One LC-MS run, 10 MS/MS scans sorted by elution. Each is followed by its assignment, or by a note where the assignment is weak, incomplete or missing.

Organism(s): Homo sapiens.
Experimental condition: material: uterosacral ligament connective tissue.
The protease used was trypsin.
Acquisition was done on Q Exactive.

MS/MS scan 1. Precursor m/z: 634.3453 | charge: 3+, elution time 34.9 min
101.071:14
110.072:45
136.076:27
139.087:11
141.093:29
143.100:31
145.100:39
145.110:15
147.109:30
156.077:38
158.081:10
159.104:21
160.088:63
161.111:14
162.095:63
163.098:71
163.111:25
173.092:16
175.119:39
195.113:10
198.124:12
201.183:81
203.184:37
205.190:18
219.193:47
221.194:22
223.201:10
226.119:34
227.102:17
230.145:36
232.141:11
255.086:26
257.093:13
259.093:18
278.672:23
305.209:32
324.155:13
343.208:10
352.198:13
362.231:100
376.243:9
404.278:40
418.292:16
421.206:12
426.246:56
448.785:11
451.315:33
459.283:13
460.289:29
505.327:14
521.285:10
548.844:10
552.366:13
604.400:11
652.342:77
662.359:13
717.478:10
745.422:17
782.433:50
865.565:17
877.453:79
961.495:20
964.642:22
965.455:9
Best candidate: [iTRAQ8plex]-GPPPELQPQPEGPPR with an M+1 precursor [99%]
Elemental formula: C78[13C]7H134N23[15N]O25
Residues the ladder does not order: P3-E5, L6-Q7, P8-Q9, P10-E11, G12-P14
Identified fragments:
175.119	y1
426.246	y4
652.342	y6
877.453	y8
362.231	b1
459.283	b2
782.433	b5
352.198	y3-NH3
324.155	int(PPE)
421.206	int(PPPE)
101.071	Imm-Q

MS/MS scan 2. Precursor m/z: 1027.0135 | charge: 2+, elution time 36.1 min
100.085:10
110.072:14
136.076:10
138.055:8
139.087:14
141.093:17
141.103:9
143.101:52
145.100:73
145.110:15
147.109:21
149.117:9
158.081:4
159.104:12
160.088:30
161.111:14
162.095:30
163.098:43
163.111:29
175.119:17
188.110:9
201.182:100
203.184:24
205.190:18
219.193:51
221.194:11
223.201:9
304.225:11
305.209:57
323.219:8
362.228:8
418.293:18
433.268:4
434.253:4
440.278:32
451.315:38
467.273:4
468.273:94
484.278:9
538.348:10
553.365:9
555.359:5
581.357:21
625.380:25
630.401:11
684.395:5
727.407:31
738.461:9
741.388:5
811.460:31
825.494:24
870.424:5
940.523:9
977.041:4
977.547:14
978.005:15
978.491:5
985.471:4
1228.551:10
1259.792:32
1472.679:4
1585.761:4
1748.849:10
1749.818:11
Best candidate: [iTRAQ8plex]-YIC[Carbamidomethyl]EN[Deamidated]QDSISSK[iTRAQ8plex] [70%]; else [iTRAQ8plex]-YIC[Carbamidomethyl]ENQ[Deamidated]DSISSK[iTRAQ8plex] [25%]
The fragments leave the site open.
Identified fragments (best match):
451.315	y1
538.348	y2
625.380	y3
738.461	y4
825.494	y5
940.523	y6
1472.679	y10
1585.761	y11
468.273	b1
581.357	b2
741.388	b3
870.424	b4
1228.551	b7
440.278	a1
553.365	a2
136.076	Imm-Y
305.209	whole tag

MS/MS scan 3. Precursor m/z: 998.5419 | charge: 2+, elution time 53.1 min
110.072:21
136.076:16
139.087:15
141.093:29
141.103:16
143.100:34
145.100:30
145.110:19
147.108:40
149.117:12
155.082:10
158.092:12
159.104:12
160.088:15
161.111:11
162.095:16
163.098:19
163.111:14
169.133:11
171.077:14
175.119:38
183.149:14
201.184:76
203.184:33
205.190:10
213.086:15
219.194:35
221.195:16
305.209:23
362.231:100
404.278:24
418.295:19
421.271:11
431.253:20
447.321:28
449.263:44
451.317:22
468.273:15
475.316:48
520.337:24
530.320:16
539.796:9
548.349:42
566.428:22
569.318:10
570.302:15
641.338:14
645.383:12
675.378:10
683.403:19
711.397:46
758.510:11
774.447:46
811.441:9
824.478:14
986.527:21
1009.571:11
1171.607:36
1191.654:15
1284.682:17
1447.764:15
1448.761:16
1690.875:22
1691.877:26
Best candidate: [iTRAQ8plex]-GSVYIGGAPDVATLTGGR with an M+1 precursor [99%]
Elemental formula: C80[13C]7H143N24[15N]O28
Residues the ladder does not order: G6-A8, P9-D10, A12-G17
Identified fragments:
175.119	y1
675.378	y7
774.447	y8
986.527	y10
1171.607	y13
1284.682	y14
1447.764	y15
362.231	b1
449.263	b2
711.397	b4
824.478	b5
1009.571	b8
158.092	y1-NH3
431.253	b2-H2O
530.320	b3-H2O
421.271	a2
520.337	a3
683.403	a4
136.076	Imm-Y
1448.761	y15 iso1

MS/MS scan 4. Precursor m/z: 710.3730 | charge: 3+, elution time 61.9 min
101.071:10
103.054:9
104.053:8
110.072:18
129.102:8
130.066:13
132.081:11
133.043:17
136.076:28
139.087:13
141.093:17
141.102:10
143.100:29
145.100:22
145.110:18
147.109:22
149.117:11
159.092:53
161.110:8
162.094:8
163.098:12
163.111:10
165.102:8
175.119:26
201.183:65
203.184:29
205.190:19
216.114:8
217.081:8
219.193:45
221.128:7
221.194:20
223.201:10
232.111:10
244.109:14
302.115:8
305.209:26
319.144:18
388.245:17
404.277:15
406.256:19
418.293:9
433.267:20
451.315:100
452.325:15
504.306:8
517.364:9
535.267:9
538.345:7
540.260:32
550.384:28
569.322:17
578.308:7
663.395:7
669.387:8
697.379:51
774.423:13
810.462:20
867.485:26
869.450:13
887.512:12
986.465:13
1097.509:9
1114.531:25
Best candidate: [iTRAQ8plex]-TYQIGWDTFC[Carbamidomethyl]VK[iTRAQ8plex] with an M+3 precursor [90%]
Elemental formula: C84[13C]14H148N22[15N]2O26S
Residues the ladder does not order: W6-C10
Identified fragments:
451.315	y1
550.384	y2
406.256	b1
569.322	b2
697.379	b3
810.462	b4
867.485	b5
669.387	a3
101.071	Imm-Q
133.043	Imm-C(cam)
136.076	Imm-Y
159.092	Imm-W
305.209	whole tag

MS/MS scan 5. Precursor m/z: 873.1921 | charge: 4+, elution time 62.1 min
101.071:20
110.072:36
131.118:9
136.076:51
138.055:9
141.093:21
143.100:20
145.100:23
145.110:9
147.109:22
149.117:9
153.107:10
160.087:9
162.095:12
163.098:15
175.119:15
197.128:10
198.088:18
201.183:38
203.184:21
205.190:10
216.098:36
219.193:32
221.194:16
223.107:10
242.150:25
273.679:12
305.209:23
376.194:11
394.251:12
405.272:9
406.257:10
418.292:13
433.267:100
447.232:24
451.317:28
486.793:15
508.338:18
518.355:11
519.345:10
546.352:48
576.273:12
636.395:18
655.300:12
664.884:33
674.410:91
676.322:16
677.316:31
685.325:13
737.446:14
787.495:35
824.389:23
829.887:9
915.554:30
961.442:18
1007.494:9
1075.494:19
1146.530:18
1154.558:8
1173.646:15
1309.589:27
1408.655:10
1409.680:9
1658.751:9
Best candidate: [iTRAQ8plex]-QLQLQGGSGLNTGSALSYVYANHFTEAGGSR with an M+2 precursor [90%]; else [iTRAQ8plex]-QLQLQGGSGLN[Deamidated]TGSALSYVYANHFTEAGGSR with an M+1 precursor [5%]
The extra dalton could be deamidation or an isotope peak.
Elemental formula: C144[13C]7H235N44[15N]O50
Residues the ladder does not order: G6-G9, L10-L16, S17-Y18, G29-S30
Identified fragments (best match):
175.119	y1
160.087	y3++
376.194	y4
447.232	y5
576.273	y6
677.316	y7
824.389	y8
961.442	y9
1075.494	y10
1146.530	y11
1309.589	y12
655.300	y12++
1408.655	y13
1658.751	y15
829.887	y15++
433.267	b1
546.352	b2
674.410	b3
787.495	b4
915.554	b5
1173.646	b9
405.272	a1
518.355	a2
198.088	int(NT-H2O)
216.098	int(NT)
242.150	int(LQ)
101.071	Imm-Q
110.072	Imm-H
136.076	Imm-Y

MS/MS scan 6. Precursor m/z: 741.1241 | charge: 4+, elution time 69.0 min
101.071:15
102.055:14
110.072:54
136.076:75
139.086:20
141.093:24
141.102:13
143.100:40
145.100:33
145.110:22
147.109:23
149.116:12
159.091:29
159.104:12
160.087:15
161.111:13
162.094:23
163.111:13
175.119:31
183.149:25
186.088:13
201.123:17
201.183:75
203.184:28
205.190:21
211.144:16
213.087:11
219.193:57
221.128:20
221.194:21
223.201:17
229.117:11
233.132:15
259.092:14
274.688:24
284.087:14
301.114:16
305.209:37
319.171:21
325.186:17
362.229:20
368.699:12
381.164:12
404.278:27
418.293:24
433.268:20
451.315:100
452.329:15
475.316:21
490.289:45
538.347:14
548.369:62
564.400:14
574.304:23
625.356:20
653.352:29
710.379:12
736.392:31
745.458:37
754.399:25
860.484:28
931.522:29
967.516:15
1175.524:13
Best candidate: [iTRAQ8plex]-GAGYTFGQDISETFNHAN[Deamidated]GLTLVSR with an M+1 precursor [80%]; else none of these [20%]
Identified fragments:
175.119	y1
745.458	y7
860.484	y8
931.522	y9
362.229	b1
433.268	b2
490.289	b3
653.352	b4
754.399	b5
736.392	b5-H2O
625.356	a4
301.114	int(GQD)
101.071	Imm-Q
102.055	Imm-E
110.072	Imm-H
136.076	Imm-Y
305.209	whole tag

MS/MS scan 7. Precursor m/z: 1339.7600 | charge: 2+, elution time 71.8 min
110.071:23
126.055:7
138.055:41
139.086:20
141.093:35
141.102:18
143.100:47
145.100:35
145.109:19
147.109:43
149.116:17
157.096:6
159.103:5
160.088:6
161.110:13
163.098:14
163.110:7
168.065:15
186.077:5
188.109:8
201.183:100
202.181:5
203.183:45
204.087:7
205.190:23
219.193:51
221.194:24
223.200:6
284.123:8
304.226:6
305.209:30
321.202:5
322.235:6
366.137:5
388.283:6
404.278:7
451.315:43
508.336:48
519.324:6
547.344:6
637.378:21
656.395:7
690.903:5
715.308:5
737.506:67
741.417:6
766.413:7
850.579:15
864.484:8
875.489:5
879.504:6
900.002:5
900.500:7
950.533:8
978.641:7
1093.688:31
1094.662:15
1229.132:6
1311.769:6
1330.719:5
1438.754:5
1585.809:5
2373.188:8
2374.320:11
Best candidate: [iTRAQ8plex]-K[iTRAQ8plex]LQDFASTVEALEEGK[iTRAQ8plex] with an M+1 precursor [99%]
Elemental formula: C98[13C]21H197N28[15N]3O37
Residues the ladder does not order: F5-A6, S7-E10
Identified fragments:
451.315	y1
508.336	y2
637.378	y3
766.413	y4
879.504	y5
950.533	y6
737.506	b1
850.579	b2
978.641	b3
1093.688	b4
1311.769	b6
864.484	b10++
900.002	b11++
741.417	b8-H2O++
1330.719	p-NH3++
305.209	whole tag
900.500	b11++ iso1

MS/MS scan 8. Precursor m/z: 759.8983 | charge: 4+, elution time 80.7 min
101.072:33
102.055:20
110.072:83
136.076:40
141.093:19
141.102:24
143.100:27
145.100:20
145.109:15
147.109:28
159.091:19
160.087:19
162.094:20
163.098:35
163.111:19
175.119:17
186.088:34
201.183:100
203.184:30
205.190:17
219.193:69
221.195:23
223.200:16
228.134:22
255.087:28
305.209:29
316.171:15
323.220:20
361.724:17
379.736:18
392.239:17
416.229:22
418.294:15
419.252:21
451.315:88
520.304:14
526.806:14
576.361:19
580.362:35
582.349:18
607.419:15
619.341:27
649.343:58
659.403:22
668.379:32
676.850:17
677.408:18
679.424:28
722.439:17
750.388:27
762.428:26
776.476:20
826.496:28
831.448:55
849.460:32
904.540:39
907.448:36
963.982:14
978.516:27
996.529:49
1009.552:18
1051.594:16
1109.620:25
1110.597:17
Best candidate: [iTRAQ8plex]-NTEISFILGQEFDEVTADDRK[iTRAQ8plex] with an M+1 precursor [99%]
Elemental formula: C119[13C]14H211N33[15N]2O45
Residues the ladder does not order: G9-E11, E14-V15, T16-D18
Identified fragments:
451.315	y1
607.419	y2
722.439	y3
361.724	y3++
1009.552	y6
619.341	y8++
676.850	y9++
750.388	y10++
907.448	y13++
963.982	y14++
419.252	b1
520.304	b2
649.343	b3
762.428	b4
849.460	b5
996.529	b6
1109.620	b7
831.448	b5-H2O
978.516	b6-H2O
101.072	Imm-Q
102.055	Imm-E
305.209	whole tag

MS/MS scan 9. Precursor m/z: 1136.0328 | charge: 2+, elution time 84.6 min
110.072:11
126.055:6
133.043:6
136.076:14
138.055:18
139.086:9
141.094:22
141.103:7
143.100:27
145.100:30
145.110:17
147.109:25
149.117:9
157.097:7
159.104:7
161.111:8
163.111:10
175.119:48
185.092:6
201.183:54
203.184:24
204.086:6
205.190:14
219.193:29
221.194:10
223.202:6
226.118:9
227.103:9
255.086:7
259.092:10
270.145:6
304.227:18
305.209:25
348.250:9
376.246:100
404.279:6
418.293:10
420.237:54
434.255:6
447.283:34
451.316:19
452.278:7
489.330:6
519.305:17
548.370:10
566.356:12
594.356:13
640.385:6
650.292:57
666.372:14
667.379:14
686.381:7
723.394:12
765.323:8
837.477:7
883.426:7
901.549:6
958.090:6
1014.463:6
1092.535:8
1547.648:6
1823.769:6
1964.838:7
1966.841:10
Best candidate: [iTRAQ8plex]-AAFEC[Carbamidomethyl]MYTLLDSC[Carbamidomethyl]LDR with an M+2 precursor [99%]
Elemental formula: C90[13C]7H153N24[15N]O31S3
Residues the ladder does not order: T8-L10, S12-D15
Identified fragments:
175.119	y1
650.292	y5
765.323	y6
1092.535	y9
376.246	b1
447.283	b2
594.356	b3
723.394	b4
883.426	b5
1014.463	b6
348.250	a1
566.356	a3
133.043	Imm-C(cam)
136.076	Imm-Y

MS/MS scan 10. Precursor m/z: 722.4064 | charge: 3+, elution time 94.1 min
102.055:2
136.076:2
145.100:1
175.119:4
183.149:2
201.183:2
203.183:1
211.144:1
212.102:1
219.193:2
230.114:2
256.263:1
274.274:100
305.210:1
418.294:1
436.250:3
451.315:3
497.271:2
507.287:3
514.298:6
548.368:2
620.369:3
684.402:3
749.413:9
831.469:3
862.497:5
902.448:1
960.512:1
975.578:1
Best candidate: [iTRAQ8plex]-MALELLTQEFGIPIER with an M+1 precursor [99%]
Elemental formula: C91[13C]7H162N23[15N]O28S
Residues the ladder does not order: T7-Q8, G11-I12, P13-E15
Identified fragments:
175.119	y1
514.298	y4
684.402	y6
831.469	y7
960.512	y8
436.250	b1
507.287	b2
620.369	b3
749.413	b4
862.497	b5
975.578	b6
497.271	y4-NH3
102.055	Imm-E
305.210	whole tag